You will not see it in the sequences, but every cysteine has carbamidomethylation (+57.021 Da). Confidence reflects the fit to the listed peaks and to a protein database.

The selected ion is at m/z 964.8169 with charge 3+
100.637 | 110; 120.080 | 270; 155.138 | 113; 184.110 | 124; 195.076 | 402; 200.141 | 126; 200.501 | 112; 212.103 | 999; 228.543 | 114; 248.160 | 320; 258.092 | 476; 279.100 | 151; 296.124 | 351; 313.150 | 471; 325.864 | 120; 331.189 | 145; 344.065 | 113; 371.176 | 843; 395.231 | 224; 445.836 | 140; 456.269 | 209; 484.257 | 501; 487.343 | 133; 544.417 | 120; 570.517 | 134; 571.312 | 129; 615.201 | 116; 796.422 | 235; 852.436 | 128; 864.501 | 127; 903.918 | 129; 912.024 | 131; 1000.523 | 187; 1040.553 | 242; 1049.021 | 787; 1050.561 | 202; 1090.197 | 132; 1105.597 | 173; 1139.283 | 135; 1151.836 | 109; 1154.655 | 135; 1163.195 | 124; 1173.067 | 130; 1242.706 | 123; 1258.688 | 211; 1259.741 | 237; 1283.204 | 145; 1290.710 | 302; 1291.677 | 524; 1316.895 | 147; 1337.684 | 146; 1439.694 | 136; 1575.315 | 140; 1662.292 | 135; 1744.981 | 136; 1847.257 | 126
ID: NPTPCIIPQEQENIFHTIFAFFTK
Confidence: low, 60%
Interpreted peaks: 120.08 = immonium F; 184.11 = a2; 195.08 = b2-NH3; 212.10 = b2; 248.16 = y2; 296.12 = b3-NH3; 313.15 = b3; 371.18 = internal PCI; 395.23 = y3; 484.26 = internal PCII; 1049.02 = y17(2+)

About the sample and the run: Sample organism: Homo sapiens. Cleavage enzyme: trypsin. Frag. method: HCD.